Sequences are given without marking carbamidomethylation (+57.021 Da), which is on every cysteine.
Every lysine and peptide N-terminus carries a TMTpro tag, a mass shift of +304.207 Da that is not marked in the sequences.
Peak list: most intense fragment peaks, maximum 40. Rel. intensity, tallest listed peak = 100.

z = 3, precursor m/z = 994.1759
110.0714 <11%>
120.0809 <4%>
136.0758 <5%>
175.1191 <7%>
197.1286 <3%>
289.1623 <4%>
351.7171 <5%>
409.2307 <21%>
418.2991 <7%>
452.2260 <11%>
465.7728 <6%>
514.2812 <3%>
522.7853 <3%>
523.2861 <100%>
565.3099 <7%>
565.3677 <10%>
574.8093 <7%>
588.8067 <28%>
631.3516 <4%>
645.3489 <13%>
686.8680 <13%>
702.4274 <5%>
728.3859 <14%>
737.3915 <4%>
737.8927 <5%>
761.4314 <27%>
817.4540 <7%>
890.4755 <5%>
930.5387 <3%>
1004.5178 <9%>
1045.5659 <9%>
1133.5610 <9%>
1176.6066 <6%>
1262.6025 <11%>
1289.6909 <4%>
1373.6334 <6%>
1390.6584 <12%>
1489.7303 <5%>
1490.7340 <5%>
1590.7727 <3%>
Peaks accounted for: {"imm(H)": 110.0714, "imm(F)": 120.0809, "imm(Y)": 136.0758, "y1": 175.1191, "internal-PV": 197.1286, "y2": 289.1623, "b3^2": 351.7171, "b4^2": 409.2307, "b1": 418.2991, "y3": 452.2260, "b5^2": 465.7728, "b6-H2O^2": 514.2812, "b6^2": 523.2861, "y4": 565.3099, "b2": 565.3677, "b7^2": 588.8067, "b8^2": 645.3489, "b9-H2O^2": 686.8680, "b3": 702.4274, "b10-H2O^2": 737.3915, "b10-H2O^2 iso1": 737.8927, "y6": 761.4314, "b4": 817.4540, "y7": 890.4755, "b5": 930.5387, "y8": 1004.5178, "b6": 1045.5659, "y9": 1133.5610, "b7": 1176.6066, "y10": 1262.6025, "b8": 1289.6909, "y11-NH3": 1373.6334, "y11": 1390.6584, "y12": 1489.7303, "y12 iso1": 1490.7340, "y13": 1590.7727}
Call: IFHDLDMLTTVQEENEPVIYNR
ID confidence: 99%
Monoisotopic mass: 2979.4973 Da | Error: +2.9 ppm | Share of listed intensity explained: 93% | Bonds covered: 20 of 21 | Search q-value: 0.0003 | Precursor neutral mass: 2979.506 Da | Order not fixed by the main ion series: P17-V18

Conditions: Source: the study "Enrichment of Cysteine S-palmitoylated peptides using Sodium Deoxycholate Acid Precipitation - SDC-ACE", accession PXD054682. Species listed for the study: Acyrthosiphon pisum and Mus musculus. Recorded for this sample: material: tissue membrane protein fraction (pooled TMT mix of six tissues); tmt channels: kidney, heart, brain, liver, brown adipose tissue, white adipose tissue (2 replicates each), tissue mixture; extract: SDC-ACE enriched de-palmitoylated peptides; method: TMTpro labelling, high pH RP fractionation, Orbitrap Exploris 480, HCD; fraction: high pH fraction 05. The peptides come from proteins digested with trypsin. Tandem mass spectra were obtained by HCD.